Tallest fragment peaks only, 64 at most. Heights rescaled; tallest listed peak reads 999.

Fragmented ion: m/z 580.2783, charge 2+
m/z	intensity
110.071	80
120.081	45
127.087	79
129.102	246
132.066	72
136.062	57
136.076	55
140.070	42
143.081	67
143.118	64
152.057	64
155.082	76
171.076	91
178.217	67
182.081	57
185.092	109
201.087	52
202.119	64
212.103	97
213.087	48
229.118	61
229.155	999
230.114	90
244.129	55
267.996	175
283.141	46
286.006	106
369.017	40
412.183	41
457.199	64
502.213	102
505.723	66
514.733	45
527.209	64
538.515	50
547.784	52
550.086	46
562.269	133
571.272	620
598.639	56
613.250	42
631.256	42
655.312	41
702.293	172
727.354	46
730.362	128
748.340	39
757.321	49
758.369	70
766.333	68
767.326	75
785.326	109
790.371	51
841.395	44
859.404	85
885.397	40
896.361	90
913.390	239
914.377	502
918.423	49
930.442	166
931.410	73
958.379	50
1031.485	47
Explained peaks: [(229.155, "y2"), (730.362, "y6"), (859.404, "y7"), (930.442, "y8"), (1031.485, "y9"), (230.114, "b2"), (514.733, "b9 2+"), (841.395, "y7-H2O"), (212.103, "b2-H2O"), (213.087, "b2-NH3"), (283.141, "b3-H2O"), (412.183, "b4-H2O"), (527.209, "b5-H2O"), (785.326, "b7-NH3"), (913.390, "b8-H2O"), (914.377, "b8-NH3"), (457.199, "b8-H2O 2+"), (505.723, "b9-H2O 2+"), (202.119, "a2"), (571.272, "p-H2O 2+"), (201.087, "internal AE"), (244.129, "internal DK"), (502.213, "internal EDKE")]
Peptide matches:
  QTAEDKEEPL, very strong
Modifications: none | Formula: C48H78N12O21 | Theoretical neutral mass: 1158.5404 Da | Bonds covered: 6 of 9 | Protein's organism: Homo sapiens | Measured neutral mass: 1158.542 Da | Order taken from the database: D5-E8

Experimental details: Biological source: Homo sapiens. Was there a digestion step? No, the peptides were measured without protease treatment. MS2 spectra: HCD, acquired on Orbitrap Fusion Lumos.